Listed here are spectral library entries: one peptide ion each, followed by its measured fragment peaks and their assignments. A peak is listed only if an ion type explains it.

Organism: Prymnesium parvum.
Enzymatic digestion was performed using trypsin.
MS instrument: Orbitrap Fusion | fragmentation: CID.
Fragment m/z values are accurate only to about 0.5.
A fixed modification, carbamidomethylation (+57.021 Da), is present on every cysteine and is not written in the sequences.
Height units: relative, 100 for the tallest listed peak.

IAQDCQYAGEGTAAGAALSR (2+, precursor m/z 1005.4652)
357.25 = 9.0 "y3-18"
375.07 = 6.4 "y3"
428.24 = 8.8 "b4"
446.37 = 15.1 "y4"
517.41 = 8.0 "y5"
574.37 = 64.0 "y6"
645.19 = 24.7 "y7"
716.46 = 33.1 "y8"
817.47 = 13.6 "y9"
874.36 = 30.5 "y10"
879.53 = 13.0 "b7"
904.62 = 8.9 "y18-18(2+)"
913.40 = 26.5 "y18(2+)"
950.40 = 29.3 "b8"
985.61 = 7.4 "y11-18"
990.40 = 8.4 "b9-17"
996.46 = 23.7 "p-18(2+)"
1042.37 = 7.7 "y12-18"
1060.55 = 100.0 "y12"
1131.56 = 51.6 "y13"
1136.65 = 14.3 "b10"
1294.59 = 44.8 "y14 or b12"
1347.59 = 10.7 "b13-18"
1365.58 = 24.3 "b13"
1418.52 = 15.7 "b14-18"
1422.95 = 8.6 "y15"
1436.64 = 15.1 "b14"
1493.65 = 10.3 "b15"
1546.64 = 10.3 "b16-18"
1564.76 = 24.8 "b16"
1582.60 = 15.1 "y16"
1617.80 = 8.5 "b17-18"
1635.79 = 10.5 "b17"
1697.71 = 8.0 "y17"
1748.82 = 10.9 "b18"
Estimated confidence: almost certain, 99%

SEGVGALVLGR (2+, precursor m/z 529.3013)
217.02 = 14.5 "b2"
232.21 = 17.1 "y2"
274.20 = 19.2 "b3"
345.25 = 46.8 "y3"
373.23 = 41.5 "b4"
374.28 = 6.4 "b4 iso1"
412.22 = 6.5 "b5-18"
444.29 = 34.9 "y4"
501.28 = 13.0 "b6"
520.10 = 32.7 "p-18(2+)"
557.42 = 21.1 "y5"
614.26 = 12.0 "b7"
685.48 = 100.0 "y7"
695.43 = 6.7 "b8-18"
713.47 = 13.1 "b8"
784.59 = 7.3 "y8"
826.63 = 6.4 "b9"
841.57 = 25.1 "y9"
Estimated confidence: almost certain, 99%